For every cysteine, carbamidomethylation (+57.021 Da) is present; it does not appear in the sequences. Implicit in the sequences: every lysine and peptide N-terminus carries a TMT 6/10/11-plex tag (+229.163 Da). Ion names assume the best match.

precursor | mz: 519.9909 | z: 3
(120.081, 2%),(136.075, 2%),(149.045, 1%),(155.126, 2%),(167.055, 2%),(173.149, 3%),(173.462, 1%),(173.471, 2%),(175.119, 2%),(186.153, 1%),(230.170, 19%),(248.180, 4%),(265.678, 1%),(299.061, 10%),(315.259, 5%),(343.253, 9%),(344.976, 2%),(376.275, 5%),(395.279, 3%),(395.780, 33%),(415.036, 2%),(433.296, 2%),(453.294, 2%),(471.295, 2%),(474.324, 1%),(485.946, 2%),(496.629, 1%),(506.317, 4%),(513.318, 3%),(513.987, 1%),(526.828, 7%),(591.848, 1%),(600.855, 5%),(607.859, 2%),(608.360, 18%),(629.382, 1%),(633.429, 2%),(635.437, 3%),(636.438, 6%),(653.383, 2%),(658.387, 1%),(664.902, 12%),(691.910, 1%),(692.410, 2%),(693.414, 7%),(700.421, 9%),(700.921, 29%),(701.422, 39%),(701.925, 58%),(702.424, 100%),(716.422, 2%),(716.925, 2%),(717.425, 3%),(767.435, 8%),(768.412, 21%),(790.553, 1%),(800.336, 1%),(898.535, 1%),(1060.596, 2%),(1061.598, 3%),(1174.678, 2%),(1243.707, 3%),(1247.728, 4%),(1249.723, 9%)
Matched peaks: y1 at 376.28, y3 at 790.55, y3++ at 395.78, y4++ at 453.29, y5++ at 526.83, y6++ at 608.36, b1 at 343.25, b2 at 506.32, b3 at 653.38, b4 at 768.41, b6++ at 591.85, a1 at 315.26, precursor-H2O+++ at 513.99, F immonium at 120.08, Y immonium at 136.08, intact tag at 230.17
Proposed peptides:
1. LYFDGKK	confident, 98%
Mods: only the fixed ones | Molecular formula: C66[13C]12H123N12[15N]3O17 | Calculated mass: 1556.9535 Da | Share of listed intensity explained: 27% | Backbone bonds with an ion: 5 of 6 | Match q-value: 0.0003 | Organism: Chaetomium thermophilum | Observed mass: 1556.951 Da

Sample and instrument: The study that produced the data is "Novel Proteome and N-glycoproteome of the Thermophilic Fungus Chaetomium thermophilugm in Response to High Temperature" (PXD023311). Sample species: Thermochaetoides thermophila. Conditions of this sample: strain: CGMCC 3.17990; material: mycelium; medium: CCM medium; time: 3 days growth; temperature: 30, 50 and 55 °C mixed in one TMT set; fraction: 4. Peptides were generated by digestion with trypsin. Spectra were acquired by HCD fragmentation; the instrument was Q Exactive Plus.